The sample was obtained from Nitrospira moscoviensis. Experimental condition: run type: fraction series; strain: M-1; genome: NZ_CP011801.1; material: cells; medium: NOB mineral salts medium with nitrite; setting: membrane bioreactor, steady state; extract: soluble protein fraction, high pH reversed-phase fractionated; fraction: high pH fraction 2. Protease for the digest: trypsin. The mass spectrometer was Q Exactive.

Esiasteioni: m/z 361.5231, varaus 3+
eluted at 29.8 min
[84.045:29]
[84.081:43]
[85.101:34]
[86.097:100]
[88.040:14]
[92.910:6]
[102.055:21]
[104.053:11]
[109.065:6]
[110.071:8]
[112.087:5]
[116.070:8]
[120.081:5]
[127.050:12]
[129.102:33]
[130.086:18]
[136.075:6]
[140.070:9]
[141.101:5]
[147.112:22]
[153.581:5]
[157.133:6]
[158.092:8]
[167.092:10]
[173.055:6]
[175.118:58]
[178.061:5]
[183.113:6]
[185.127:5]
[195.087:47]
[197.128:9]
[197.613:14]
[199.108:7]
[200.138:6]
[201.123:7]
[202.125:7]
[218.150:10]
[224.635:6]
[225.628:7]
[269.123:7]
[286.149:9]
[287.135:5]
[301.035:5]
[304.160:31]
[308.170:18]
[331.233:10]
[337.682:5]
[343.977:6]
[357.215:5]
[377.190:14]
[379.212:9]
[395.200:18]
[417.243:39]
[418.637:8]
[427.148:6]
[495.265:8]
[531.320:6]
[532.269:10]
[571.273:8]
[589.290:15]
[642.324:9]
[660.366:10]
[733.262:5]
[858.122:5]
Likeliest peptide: GHLSVGDLER [very high, 99%]
Elemental formula: C45H75N15O16
Theoretical neutral mass: 1081.5516 Da
Source protein: lipopolysaccharide heptosyltransferase II (gmhB, A0A0K2GGF9)
Residues: 447-456
Taxon: Nitrospira moscoviensis
Neutral mass: 1081.547 Da
Interpreted peaks: 175.118 is y1 +R; 304.160 is y2 +E; 417.243 is y3 +L; 532.269 is y4 +D; 589.290 is y5 +G; 195.087 is b2 +GH; 308.170 is b3 +L; 395.200 is b4 +S; 158.092 is y1-NH3; 286.149 is y2-H2O; 287.135 is y2-NH3; 571.273 is y5-H2O; 377.190 is b4-H2O; 167.092 is a2; 173.055 is internal-GD; 183.113 is internal-LS-H2O; 201.123 is internal-LS; 84.045 is imm. E-H2O; 86.097 is imm. L/I; 88.040 is imm. D; 102.055 is imm. E; 110.071 is imm. H; 112.087 is imm. R-NH3